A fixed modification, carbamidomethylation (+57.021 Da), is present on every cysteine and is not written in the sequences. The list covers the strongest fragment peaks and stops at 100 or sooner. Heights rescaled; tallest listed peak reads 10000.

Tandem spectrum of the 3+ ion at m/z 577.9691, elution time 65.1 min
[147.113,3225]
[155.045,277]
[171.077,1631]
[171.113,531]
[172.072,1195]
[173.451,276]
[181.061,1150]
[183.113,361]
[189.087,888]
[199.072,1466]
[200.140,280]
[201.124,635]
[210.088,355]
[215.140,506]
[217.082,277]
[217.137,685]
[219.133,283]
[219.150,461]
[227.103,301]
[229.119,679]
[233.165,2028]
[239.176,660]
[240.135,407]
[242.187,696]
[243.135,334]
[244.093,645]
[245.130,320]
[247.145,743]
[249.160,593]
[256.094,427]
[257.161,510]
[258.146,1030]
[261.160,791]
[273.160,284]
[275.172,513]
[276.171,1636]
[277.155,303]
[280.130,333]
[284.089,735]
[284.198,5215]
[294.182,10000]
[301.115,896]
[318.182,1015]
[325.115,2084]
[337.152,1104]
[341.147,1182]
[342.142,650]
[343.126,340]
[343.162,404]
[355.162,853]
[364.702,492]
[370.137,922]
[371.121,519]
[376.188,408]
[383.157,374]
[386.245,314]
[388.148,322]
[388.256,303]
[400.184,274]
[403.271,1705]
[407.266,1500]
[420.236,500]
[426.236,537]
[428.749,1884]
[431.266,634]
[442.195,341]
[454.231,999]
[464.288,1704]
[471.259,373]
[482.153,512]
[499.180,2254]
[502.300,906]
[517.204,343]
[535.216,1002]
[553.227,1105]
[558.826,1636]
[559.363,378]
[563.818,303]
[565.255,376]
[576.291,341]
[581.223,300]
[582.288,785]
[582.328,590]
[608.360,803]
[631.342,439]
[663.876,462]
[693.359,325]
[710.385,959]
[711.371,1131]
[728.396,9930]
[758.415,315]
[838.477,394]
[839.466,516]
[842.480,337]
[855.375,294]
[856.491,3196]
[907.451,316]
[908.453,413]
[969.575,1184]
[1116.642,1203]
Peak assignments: 147.113 (y(1)+) | 275.172 (y(2)+) | 388.256 (y(3)+) | 502.300 (y(4)+) | 631.342 (y(5)+) | 728.396 (y(6)+) | 364.702 (y(6)++) | 856.491 (y(7)+) | 428.749 (y(7)++) | 969.575 (y(8)+) | 1116.642 (y(9)+) | 558.826 (y(9)++) | 608.360 (y(10)++) | 758.415 (y(13)++) | 217.082 (b(2)+) | 388.148 (b(4)+) | 257.161 (y(2)-H2O+) | 258.146 (y(2)-NH3+) | 710.385 (y(6)-H2O+) | 711.371 (y(6)-NH3+) | 838.477 (y(7)-H2O+) | 839.466 (y(7)-NH3+) | 420.236 (y(7)-NH3++) | 663.876 (y(11)-H2O++) | 199.072 (b(2)-H2O+) | 256.094 (b(3)-H2O+) | 370.137 (b(4)-H2O+) | 371.121 (b(4)-NH3+) | 499.180 (b(5)-H2O+) | 189.087 (a(2)+) | 301.115 (int GNE) | 341.147 (int PEN) | 343.162 (int NEV) | 376.188 (int EVF) | 400.184 (int GNEV) | 454.231 (int PENL) | 582.288 (int PENLQ)
Best candidate: ESGNEVFIKPENLQK (0.99)
Molecular formula: C76H122N20O26
Theoretical neutral mass: 1730.8839 Da
Precursor error: +0.9 ppm
Explained intensity: 44%
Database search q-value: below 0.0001
From protein: threonine ammonia-lyase (ilvA, D5RDB3)
Observed mass: 1730.885 Da
Residues the ladder does not order: E1-S2, G3-N4

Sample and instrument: Source organism: Fusobacterium nucleatum subsp. nucleatum ATCC 23726. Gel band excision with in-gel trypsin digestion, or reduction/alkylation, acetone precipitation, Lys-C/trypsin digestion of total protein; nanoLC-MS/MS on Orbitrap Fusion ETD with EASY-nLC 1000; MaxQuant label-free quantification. Experimental condition: strain: ATCC 23726; material: cells; genome: NZ_CP028109.1. Proteins were proteolysed with trypsin. Instrument and fragmentation method: Orbitrap Fusion, HCD.